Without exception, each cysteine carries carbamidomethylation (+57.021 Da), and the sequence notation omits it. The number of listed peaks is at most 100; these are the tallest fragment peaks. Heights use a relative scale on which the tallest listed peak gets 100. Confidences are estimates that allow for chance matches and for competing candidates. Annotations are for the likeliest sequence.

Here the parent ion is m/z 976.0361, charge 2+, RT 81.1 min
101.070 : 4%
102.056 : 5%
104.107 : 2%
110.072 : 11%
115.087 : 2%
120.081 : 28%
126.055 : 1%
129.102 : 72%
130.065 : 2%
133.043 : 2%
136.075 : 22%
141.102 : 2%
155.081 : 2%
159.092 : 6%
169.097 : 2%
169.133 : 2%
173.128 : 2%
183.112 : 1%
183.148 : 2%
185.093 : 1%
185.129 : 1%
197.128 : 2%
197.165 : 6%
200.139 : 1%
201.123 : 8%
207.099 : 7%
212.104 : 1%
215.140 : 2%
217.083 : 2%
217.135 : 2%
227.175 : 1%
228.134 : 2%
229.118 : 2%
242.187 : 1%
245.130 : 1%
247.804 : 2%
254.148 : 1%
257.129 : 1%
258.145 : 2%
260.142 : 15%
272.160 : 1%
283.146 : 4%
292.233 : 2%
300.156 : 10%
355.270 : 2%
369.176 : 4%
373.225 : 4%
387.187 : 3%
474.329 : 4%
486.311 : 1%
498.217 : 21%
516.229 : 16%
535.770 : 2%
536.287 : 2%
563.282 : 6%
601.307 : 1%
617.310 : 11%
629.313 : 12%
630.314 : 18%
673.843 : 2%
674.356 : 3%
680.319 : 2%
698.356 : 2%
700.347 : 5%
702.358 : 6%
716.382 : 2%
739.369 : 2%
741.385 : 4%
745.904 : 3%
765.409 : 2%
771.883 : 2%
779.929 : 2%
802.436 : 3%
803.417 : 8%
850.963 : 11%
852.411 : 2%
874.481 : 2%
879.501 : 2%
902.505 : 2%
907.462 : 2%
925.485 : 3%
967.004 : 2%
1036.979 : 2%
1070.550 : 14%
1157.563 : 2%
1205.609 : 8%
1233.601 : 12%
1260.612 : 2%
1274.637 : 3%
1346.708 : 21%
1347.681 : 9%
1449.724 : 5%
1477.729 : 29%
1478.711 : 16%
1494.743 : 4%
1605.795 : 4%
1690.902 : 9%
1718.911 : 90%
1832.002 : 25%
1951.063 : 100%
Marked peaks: 1951.063 p; 1718.911 b15; 1477.729 b13; 1832.002 b16; 136.075 immonium Y; 1346.708 b12; 1070.550 b10; 1233.601 b11; 850.963 b15-H2O^2; 617.310 b11^2; 300.156 internal DLA; 201.123 a2; 1205.609 a11; 803.417 b14^2; 102.056 y1-H2O; 474.329 y4; 373.225 internal LMK; 741.385 b7; 355.270 internal KIL; 739.369 b13^2; 215.140 y2-H2O; 229.118 b2; 535.770 b10^2; 673.843 b12^2; 536.287 internal YLMK; 486.311 internal LMKI
First choice: LDLAGRDLTDYLMKILT - 0.98
PTMs: none
Theoretical neutral mass: 1950.0496 Da
Mass error: +4.1 ppm
Cleavages seen: 9 of 16
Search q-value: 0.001
Precursor neutral mass: 1950.058 Da
Order taken from the database: L1-D2, L3-D7, L8-D10

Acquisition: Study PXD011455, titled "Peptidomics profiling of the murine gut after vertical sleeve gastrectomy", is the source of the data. The sample was sourced from Mus musculus. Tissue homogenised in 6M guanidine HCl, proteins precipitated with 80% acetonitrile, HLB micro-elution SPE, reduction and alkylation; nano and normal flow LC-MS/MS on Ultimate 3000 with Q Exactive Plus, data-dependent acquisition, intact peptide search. Sample details: extract: 80% acetonitrile supernatant, HLB solid phase extraction, reduced and alkylated peptides. The samples were not digested with a protease.